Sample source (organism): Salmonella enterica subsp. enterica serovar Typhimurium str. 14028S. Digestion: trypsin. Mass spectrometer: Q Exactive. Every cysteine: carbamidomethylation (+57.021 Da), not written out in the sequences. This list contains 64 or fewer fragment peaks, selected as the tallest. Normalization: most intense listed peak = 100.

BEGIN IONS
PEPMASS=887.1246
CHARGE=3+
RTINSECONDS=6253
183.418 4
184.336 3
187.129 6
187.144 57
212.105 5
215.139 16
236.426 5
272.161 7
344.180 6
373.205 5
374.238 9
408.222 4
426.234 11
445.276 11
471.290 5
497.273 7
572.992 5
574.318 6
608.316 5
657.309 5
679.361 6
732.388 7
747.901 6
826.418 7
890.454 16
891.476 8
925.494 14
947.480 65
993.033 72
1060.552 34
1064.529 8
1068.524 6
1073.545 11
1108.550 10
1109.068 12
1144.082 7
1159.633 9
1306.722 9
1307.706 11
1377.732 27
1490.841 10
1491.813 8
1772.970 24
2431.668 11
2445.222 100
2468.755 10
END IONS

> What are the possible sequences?
TLGTAACPPYHIAFVIGGTSAEANLK
Confidence: confident

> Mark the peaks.
2445.222: y24
993.033: y19++
947.480: y10
187.144: a2
1060.552: y11
1377.732: y14
215.139: b2
890.454: y9
426.234: b5-H2O
445.276: y4
1108.550: y21++
1490.841: y15
1306.722: y13
1159.633: y12
374.238: y3
1064.529: y20-NH3++
497.273: b6-H2O
732.388: y7
272.161: b3
1144.082: y22++
679.361: internal-PPYHIA
574.318: y5
608.316: internal-PPYHI
373.205: b4
657.309: b7-H2O
408.222: y8-H2O++

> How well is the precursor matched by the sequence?
Since the calculated m/z is 887.1231, the error works out to +1.7 ppm.

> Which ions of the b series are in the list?
b2, b3 and b4.

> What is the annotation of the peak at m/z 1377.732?
That peak, m/z 1377.732, is y14: the last 14 residues (AFVIGGTSAEANLK), charge 1+.

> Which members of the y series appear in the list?
y3, y4, y5, y7, y9, y10, y11, y12, y13, y14, y15, y19, y21, y22 and y24.